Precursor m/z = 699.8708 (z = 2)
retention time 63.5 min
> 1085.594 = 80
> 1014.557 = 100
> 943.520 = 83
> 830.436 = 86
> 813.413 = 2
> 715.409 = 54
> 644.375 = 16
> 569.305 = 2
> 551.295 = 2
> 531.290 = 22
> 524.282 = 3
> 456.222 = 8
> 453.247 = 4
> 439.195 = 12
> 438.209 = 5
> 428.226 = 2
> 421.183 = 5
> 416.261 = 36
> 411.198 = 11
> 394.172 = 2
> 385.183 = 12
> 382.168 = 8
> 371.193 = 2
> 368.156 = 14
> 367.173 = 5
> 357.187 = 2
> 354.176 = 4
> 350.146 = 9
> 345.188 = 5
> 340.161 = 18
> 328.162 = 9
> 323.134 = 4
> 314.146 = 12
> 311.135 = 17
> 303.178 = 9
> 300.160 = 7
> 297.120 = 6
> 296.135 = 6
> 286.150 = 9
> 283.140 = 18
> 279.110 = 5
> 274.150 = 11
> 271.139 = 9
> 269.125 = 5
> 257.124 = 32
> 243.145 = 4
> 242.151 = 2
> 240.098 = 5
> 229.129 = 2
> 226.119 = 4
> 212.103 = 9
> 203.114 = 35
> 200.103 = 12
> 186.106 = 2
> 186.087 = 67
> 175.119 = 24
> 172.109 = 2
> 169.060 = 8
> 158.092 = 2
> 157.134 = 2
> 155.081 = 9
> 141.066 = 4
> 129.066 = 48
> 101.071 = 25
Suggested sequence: GAGQAALDALDLQR (confidence 99%)
PTMs: none
Molecular formula: C58H99N19O21
Calculated mass: 1397.7263 Da
Matched intensity: 79%
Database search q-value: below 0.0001
Neutral mass: 1397.727 Da
Residues the ladder does not order: G1-A2
Assigned peaks: y1 175.119; y2 303.178; y3 416.261; y4 531.290; y5 644.375; y6 715.409; y7 830.436; y8 943.520; y9 1014.557; y10 1085.594; b2 129.066; b3 186.087; b4 314.146; b5 385.183; b6 456.222; b7 569.305; y2-NH3 286.150; y7-NH3 813.413; b4-H2O 296.135; b4-NH3 297.120; b5-H2O 367.173; b5-NH3 368.156; b6-H2O 438.209; b6-NH3 439.195; b7-H2O 551.295; a2 101.071; a3 158.092; a5 357.187; a6 428.226; internal QA-CO 172.109; internal QA 200.103; internal LQ 242.151; internal AGQ 257.124; internal QAA 271.139; internal AGQA 328.162; internal AALD 371.193

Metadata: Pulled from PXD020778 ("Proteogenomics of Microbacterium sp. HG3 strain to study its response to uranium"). The sample was obtained from Microbacterium sp. Conditions of this sample: strain: HG3. Proteins were subjected to digestion with trypsin. Mass spectrometer: Q Exactive HF.